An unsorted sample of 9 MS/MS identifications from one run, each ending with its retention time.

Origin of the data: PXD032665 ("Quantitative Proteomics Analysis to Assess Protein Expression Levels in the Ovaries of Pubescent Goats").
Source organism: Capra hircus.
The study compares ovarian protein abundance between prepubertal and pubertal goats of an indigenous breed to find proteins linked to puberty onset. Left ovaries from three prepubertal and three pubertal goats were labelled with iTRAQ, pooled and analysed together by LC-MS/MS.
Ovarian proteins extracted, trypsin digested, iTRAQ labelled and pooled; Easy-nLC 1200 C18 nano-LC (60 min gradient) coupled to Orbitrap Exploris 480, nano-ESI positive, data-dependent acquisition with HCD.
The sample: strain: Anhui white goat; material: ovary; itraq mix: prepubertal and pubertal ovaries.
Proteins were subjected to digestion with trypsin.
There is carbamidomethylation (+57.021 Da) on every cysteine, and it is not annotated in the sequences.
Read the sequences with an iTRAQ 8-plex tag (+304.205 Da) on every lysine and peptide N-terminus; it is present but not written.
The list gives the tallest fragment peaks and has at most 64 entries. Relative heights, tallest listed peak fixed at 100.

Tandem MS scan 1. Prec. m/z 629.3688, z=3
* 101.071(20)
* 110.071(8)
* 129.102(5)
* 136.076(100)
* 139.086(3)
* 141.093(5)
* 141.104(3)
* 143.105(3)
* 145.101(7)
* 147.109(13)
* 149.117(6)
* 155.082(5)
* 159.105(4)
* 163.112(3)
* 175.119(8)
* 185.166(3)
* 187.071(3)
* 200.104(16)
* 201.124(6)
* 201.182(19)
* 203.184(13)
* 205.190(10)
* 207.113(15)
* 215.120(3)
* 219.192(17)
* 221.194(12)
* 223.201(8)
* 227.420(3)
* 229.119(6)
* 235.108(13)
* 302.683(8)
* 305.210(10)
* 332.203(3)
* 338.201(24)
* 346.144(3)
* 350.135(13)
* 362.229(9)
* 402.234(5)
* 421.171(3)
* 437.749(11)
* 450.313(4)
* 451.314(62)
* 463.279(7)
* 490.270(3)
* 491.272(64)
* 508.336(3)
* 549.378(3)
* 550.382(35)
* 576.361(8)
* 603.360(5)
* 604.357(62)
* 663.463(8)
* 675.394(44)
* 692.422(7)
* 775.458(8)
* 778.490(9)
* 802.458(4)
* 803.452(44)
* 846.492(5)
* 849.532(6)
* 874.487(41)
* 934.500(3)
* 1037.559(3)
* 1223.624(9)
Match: GEIAQAYADLVK [90%]
Peak labels:
| m/z | ion |
|---|---|
| 136.076 | imm. Y |
| 491.272 | b2 |
| 451.314 | y1 |
| 604.357 | b3 |
| 675.394 | b4 |
| 803.452 | b5 |
| 874.487 | b6 |
| 550.382 | y2 |
| 101.071 | imm. Q |
| 200.104 | int AQ |
| 207.113 | int AY-28 |
| 235.108 | int AY |
| 305.210 | intact tag |
| 1223.624 | b9 |
| 362.229 | b1 |
| 778.490 | y4 |
| 576.361 | a3 |
| 663.463 | y3 |
| 775.458 | a5 |
| 463.279 | a2 |
| 229.119 | int DL |
| 201.124 | int DL-28 |
| 849.532 | y5 |
| 846.492 | a6 |
| 1037.559 | b7 |
| 187.071 | int AD |
| 421.171 | int AYAD |
Retention time: 49.2 min

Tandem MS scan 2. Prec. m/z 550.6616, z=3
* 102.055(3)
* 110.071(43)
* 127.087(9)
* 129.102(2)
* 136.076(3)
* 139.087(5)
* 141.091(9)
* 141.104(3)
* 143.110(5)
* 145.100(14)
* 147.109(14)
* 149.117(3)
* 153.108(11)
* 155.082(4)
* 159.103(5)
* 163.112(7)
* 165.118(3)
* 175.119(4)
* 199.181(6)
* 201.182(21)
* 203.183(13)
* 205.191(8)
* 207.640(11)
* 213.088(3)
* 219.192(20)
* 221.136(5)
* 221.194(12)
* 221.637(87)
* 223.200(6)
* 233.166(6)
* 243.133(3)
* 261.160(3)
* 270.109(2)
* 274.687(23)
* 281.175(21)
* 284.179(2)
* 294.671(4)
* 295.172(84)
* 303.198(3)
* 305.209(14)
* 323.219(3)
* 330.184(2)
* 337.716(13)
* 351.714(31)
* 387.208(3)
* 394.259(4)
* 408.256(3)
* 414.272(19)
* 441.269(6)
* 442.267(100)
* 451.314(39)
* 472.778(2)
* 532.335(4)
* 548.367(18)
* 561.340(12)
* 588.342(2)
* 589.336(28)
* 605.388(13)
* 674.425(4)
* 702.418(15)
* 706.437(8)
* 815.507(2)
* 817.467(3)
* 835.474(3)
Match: HFLIETGPK [99%]
Peak labels:
| m/z | ion |
|---|---|
| 442.267 | b1 |
| 221.637 | b1^2+ |
| 295.172 | b2^2+ |
| 110.071 | imm. H |
| 451.314 | y1 |
| 351.714 | b3^2+ |
| 589.336 | b2 |
| 274.687 | y2^2+ |
| 414.272 | a1 |
| 548.367 | y2 |
| 702.418 | b3 |
| 305.209 | intact tag |
| 605.388 | y3 |
| 561.340 | a2 |
| 127.087 | int GP-28 |
| 706.437 | y4 |
| 155.082 | int GP |
| 674.425 | a3 |
| 261.160 | int FL |
| 408.256 | b4^2+ |
| 835.474 | y5 |
| 303.198 | y3^2+ |
| 102.055 | imm. E |
| 243.133 | int IE |
| 817.467 | y5-18 |
| 815.507 | b4 |
| 472.778 | b5^2+ |
Retention time: 35.6 min

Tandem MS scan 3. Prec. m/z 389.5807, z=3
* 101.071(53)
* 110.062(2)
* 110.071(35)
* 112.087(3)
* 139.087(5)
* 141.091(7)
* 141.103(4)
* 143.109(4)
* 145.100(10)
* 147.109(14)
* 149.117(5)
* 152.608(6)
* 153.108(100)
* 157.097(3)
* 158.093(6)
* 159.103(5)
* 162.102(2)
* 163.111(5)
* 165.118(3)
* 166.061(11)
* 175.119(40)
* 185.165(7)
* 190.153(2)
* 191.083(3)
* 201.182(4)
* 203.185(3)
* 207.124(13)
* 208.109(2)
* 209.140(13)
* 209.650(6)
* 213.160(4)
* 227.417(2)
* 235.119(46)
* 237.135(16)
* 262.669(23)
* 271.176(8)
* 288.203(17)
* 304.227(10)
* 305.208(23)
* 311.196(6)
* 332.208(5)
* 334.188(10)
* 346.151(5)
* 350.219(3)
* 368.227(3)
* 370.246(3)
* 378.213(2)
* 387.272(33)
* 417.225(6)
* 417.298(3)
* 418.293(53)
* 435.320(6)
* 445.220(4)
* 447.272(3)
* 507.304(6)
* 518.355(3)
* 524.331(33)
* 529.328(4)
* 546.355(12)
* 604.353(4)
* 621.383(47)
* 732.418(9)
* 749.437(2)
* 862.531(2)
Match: LQPHVLR [99%]
Peak labels:
| m/z | ion |
|---|---|
| 418.293 | b1 |
| 101.071 | imm. Q |
| 621.383 | y5 |
| 235.119 | int PH |
| 175.119 | y1 |
| 110.071 | imm. H |
| 387.272 | y3 |
| 524.331 | y4 |
| 262.669 | y4^2+ |
| 288.203 | y2 |
| 237.135 | int HV |
| 209.140 | int HV-28 |
| 207.124 | int PH-28 |
| 546.355 | b2 |
| 334.188 | int PHV |
| 732.418 | y6-17 |
| 271.176 | y2-17 |
| 185.165 | int VL-28 |
| 311.196 | y5^2+ |
| 507.304 | y4-17 |
| 158.093 | y1-17 |
| 604.353 | y5-17 |
| 529.328 | b2-17 |
| 213.160 | int VL |
| 112.087 | imm. R-17 |
| 447.272 | int PHVL |
| 350.219 | int HVL |
| 370.246 | y3-17 |
| 749.437 | y6 |
Retention time: 28.8 min

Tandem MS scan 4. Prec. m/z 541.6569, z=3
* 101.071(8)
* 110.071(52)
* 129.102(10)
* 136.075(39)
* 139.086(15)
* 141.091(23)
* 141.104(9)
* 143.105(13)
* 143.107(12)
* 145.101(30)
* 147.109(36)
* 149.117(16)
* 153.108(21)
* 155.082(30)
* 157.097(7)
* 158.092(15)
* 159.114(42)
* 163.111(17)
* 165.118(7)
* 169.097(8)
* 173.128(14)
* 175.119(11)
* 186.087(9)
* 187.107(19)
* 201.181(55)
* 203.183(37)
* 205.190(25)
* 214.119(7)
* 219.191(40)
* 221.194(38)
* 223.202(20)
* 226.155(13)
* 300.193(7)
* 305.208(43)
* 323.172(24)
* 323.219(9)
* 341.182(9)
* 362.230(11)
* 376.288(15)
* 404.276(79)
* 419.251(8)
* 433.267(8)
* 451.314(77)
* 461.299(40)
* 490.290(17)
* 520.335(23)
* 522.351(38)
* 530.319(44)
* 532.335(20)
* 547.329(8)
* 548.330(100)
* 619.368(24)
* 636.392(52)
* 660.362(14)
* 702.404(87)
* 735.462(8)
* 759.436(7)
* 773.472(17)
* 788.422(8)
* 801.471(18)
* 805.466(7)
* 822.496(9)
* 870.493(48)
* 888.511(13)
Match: VGSPGVSVNAK [99%]
Peak labels:
| m/z | ion |
|---|---|
| 548.330 | b3 |
| 702.404 | b5 |
| 404.276 | b1 |
| 451.314 | y1 |
| 636.392 | y3 |
| 870.493 | b7-18 |
| 530.319 | b3-18 |
| 305.208 | intact tag |
| 461.299 | b2 |
| 522.351 | y2 |
| 155.082 | int PG |
| 619.368 | y3-17 |
| 520.335 | a3 |
| 187.107 | int VS |
| 801.471 | b6 |
| 773.472 | a6 |
| 158.092 | int NA-28 |
| 129.102 | int GV-28 |
| 341.182 | int SPGV |
| 186.087 | int NA |
| 822.496 | y5 |
| 735.462 | y4 |
| 169.097 | int VS-18 |
| 805.466 | y5-17 |
| 157.097 | int GV |
| 214.119 | int VN |
Retention time: 31.1 min

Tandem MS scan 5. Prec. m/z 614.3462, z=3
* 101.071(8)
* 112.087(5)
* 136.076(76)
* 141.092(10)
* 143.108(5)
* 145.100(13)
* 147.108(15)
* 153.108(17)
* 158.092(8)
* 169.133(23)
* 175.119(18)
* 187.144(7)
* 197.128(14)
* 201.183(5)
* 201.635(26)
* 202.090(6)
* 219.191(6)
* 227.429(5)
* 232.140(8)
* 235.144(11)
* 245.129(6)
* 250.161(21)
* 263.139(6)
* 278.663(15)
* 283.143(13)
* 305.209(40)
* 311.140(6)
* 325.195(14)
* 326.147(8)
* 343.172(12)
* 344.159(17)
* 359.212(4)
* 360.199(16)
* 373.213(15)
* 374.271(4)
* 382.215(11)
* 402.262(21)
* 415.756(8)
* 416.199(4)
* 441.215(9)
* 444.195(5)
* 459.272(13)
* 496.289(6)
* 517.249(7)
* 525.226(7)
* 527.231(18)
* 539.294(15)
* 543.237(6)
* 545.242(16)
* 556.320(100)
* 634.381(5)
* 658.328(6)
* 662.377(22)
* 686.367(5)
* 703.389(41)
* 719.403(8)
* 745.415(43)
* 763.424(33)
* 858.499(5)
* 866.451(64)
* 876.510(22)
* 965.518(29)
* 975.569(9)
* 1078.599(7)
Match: PPYTIVYFPVQGR [99%]
Peak labels:
| m/z | ion |
|---|---|
| 556.320 | y5 |
| 136.076 | imm. Y |
| 866.451 | y7 |
| 745.415 | b4-18 |
| 703.389 | y6 |
| 763.424 | b4 |
| 965.518 | y8 |
| 169.133 | int PV-28 |
| 876.510 | b5 |
| 662.377 | b3 |
| 402.262 | b1 |
| 175.119 | y1 |
| 360.199 | y3 |
| 539.294 | y5-17 |
| 278.663 | y5^2+ |
| 197.128 | int PV |
| 459.272 | y4 |
| 283.143 | int YF-28 |
| 343.172 | y3-17 |
| 235.144 | int VY-28 |
| 975.569 | b6 |
| 101.071 | imm. Q |
| 158.092 | y1-17 |
| 232.140 | y2 |
| 1078.599 | y9 |
| 263.139 | int VY |
| 311.140 | int YF |
| 245.129 | int FP |
| 686.367 | y6-17 |
| 634.381 | a3 |
| 858.499 | b5-18 |
| 112.087 | imm. R-17 |
| 374.271 | a1 |
Retention time: 52.7 min

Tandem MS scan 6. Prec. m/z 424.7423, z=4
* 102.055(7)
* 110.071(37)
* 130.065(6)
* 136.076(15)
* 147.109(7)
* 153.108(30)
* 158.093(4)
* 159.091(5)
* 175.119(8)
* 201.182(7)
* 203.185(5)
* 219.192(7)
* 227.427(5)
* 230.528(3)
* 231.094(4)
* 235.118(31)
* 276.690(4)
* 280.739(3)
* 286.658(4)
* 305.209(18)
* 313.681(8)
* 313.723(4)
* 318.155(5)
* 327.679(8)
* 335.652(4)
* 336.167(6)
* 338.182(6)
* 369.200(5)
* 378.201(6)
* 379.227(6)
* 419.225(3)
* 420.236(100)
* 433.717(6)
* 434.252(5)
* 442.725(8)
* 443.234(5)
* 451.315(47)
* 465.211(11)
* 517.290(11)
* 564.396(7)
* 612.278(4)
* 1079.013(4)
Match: DPHTEFTLK [99%]
Peak labels:
| m/z | ion |
|---|---|
| 420.236 | b1 |
| 451.315 | y1 |
| 110.071 | imm. H |
| 235.118 | int PH |
| 305.209 | intact tag |
| 517.290 | b2 |
| 442.725 | b5^2+ |
| 327.679 | b3^2+ |
| 102.055 | imm. E |
| 564.396 | y2 |
| 336.167 | int PHT |
| 433.717 | b5-18^2+ |
| 378.201 | b4^2+ |
| 369.200 | b4-18^2+ |
| 318.155 | int PHT-18 |
| 231.094 | int TE |
| 612.278 | int PHTEF |
Retention time: 32.8 min

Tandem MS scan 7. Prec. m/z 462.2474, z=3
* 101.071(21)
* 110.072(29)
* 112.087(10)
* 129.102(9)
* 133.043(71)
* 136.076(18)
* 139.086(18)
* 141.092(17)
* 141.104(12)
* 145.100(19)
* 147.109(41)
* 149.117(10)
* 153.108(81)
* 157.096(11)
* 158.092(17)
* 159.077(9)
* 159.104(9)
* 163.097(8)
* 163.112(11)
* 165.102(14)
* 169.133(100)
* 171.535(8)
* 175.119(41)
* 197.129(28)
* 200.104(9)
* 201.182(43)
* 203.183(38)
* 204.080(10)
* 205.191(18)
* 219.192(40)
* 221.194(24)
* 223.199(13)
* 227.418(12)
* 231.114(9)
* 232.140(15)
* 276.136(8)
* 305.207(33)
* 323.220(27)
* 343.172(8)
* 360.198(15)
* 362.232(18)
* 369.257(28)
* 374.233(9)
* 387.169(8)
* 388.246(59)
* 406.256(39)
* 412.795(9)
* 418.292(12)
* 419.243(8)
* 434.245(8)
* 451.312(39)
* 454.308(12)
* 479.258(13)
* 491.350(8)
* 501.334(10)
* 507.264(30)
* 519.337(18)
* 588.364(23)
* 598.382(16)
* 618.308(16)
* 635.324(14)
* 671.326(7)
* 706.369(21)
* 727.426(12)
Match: TLCAQFQGR [99%]
Peak labels:
| m/z | ion |
|---|---|
| 133.043 | imm. C(cam) |
| 175.119 | y1 |
| 406.256 | b1 |
| 507.264 | y4 |
| 706.369 | y6 |
| 101.071 | imm. Q |
| 519.337 | b2 |
| 158.092 | y1-17 |
| 618.308 | y5-17 |
| 232.140 | y2 |
| 360.198 | y3 |
| 635.324 | y5 |
| 112.087 | imm. R-17 |
| 501.334 | b2-18 |
| 491.350 | a2 |
| 343.172 | y3-17 |
Retention time: 32.5 min

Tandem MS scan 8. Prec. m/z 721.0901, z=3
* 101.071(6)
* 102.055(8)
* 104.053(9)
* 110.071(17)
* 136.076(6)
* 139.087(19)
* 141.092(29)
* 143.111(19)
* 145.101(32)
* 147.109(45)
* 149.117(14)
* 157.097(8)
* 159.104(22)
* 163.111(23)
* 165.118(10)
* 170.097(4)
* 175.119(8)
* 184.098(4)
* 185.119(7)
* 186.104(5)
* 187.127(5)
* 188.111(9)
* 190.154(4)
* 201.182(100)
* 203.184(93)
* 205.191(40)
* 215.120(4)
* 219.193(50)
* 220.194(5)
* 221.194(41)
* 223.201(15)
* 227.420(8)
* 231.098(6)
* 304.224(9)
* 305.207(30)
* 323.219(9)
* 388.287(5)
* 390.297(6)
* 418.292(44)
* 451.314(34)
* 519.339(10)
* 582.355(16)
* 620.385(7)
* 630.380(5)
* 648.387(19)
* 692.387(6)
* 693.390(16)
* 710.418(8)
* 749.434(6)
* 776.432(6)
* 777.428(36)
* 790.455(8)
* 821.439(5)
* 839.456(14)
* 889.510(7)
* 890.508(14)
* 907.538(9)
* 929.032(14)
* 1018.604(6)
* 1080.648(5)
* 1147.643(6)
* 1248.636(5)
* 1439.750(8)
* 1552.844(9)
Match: LTEELKEQMK [99%]
Peak labels:
| m/z | ion |
|---|---|
| 418.292 | b1 |
| 777.428 | b4 |
| 451.314 | y1 |
| 648.387 | b3 |
| 693.390 | y3-17 |
| 582.355 | y2 |
| 890.508 | b5 |
| 839.456 | y4 |
| 519.339 | b2 |
| 104.053 | imm. M |
| 710.418 | y3 |
| 790.455 | b8^2+ |
| 102.055 | imm. E |
| 620.385 | a3 |
| 101.071 | imm. Q |
| 390.297 | a1 |
| 749.434 | a4 |
| 630.380 | b3-18 |
| 821.439 | y4-18 |
Retention time: 39.9 min

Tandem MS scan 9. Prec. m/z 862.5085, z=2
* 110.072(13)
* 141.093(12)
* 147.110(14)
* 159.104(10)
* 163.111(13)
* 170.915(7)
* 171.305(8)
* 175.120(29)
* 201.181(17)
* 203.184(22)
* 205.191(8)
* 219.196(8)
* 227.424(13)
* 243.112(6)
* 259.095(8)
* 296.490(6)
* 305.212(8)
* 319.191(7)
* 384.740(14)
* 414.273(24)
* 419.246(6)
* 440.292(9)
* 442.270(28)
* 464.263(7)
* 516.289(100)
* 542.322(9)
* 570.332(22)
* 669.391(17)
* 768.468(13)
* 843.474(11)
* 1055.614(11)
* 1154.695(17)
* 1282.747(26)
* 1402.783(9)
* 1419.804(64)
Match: HQVVLIVDGNAVR [99%]
Peak labels:
| m/z | ion |
|---|---|
| 516.289 | y5 |
| 175.120 | y1 |
| 442.270 | b1 |
| 1282.747 | y12 |
| 414.273 | a1 |
| 570.332 | b2 |
| 669.391 | b3 |
| 1154.695 | y11 |
| 110.072 | imm. H |
| 768.468 | b4 |
| 843.474 | y8 |
| 1055.614 | y10 |
| 305.212 | intact tag |
Retention time: 37.6 min